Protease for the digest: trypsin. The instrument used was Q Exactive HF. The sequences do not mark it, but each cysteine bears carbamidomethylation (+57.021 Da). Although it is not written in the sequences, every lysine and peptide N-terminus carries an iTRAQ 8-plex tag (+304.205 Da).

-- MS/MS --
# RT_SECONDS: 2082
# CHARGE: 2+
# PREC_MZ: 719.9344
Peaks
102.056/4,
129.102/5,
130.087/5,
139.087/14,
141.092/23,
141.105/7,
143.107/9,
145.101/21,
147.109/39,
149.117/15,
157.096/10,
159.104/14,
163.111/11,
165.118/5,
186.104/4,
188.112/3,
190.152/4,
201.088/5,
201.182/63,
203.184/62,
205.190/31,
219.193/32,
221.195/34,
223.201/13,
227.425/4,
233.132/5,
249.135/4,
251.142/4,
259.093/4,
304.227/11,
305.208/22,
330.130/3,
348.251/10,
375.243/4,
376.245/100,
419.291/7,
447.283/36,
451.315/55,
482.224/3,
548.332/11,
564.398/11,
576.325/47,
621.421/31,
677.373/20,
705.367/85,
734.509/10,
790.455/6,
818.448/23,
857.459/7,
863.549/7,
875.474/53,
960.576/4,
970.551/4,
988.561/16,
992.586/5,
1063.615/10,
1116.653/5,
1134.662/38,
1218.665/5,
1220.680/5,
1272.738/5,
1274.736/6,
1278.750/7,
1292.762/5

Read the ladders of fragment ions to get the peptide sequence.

At charge 2+, a precursor m/z of 719.9344 gives a neutral mass of 1437.854 Da.

y series, reading in from the C-terminus, initial value water plus a proton (19.018):
y1 451.315: +432.297 = K(+304.21)
y2 564.398: +113.083 = L/I
y3 621.421: +57.023 = G
y4 734.509: +113.088 = L/I
y5 863.549: +129.040 = E
y6 992.586: +129.037 = E
y7 1063.615: +71.029 = A
Remaining mass between the last y ion and MH+: 375.25 = A with the terminal +304.21

The b ions, taken from the N-terminus, build up from a proton (1.007):
b1 376.245: +375.238 = A with the terminal +304.21
b2 447.283: +71.038 = A
b3 576.325: +129.042 = E
b4 705.367: +129.042 = E
b5 818.448: +113.081 = L/I
b6 875.474: +57.026 = G
b7 988.561: +113.087 = L/I
Remainder from the last b ion to MH+ minus water: 432.29 = K(+304.21)

The peptide matched here is AAEEIGIK; its mass is calculated as 1437.865 Da. The ladders do not distinguish L from I.

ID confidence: 99%
What each peak is: 102.056 imm(E), 259.093 internal EE, 305.208 intact tag, 330.130 internal AEE, 348.251 a1+, 376.245 b1+, 419.291 a2+, 447.283 b2+, 451.315 y1+, 548.332 a3+, 564.398 y2+, 576.325 b3+, 621.421 y3+, 677.373 a4+, 705.367 b4+, 734.509 y4+, 790.455 a5+, 818.448 b5+, 857.459 b6-H2O+, 863.549 y5+, 875.474 b6+, 970.551 b7-H2O+, 988.561 b7+, 992.586 y6+, 1063.615 y7+